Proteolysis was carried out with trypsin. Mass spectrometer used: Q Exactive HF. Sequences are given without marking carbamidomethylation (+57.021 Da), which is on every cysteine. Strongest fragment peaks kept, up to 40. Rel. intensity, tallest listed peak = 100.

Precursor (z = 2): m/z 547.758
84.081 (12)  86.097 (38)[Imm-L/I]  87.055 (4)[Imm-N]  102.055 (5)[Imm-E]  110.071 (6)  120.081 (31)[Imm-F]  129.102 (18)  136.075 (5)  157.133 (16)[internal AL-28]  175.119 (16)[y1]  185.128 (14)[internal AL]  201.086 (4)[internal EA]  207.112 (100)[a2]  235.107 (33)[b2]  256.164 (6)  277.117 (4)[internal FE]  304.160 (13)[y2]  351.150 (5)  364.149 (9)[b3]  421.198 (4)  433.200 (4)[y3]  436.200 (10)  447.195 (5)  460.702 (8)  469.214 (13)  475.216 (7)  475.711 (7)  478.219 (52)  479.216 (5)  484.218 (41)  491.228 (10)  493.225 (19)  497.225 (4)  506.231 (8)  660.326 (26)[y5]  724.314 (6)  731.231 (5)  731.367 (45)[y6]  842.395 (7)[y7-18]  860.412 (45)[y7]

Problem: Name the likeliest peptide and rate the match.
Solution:
  SFEALNEER (very strong)

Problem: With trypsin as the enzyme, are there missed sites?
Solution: No missed sites.

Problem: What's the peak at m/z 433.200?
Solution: The ion at m/z 433.200 is y3, corresponding to the last 3 residues (EER), charge 1+.

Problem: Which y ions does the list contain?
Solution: y1, y2, y3, y5, y6 and y7.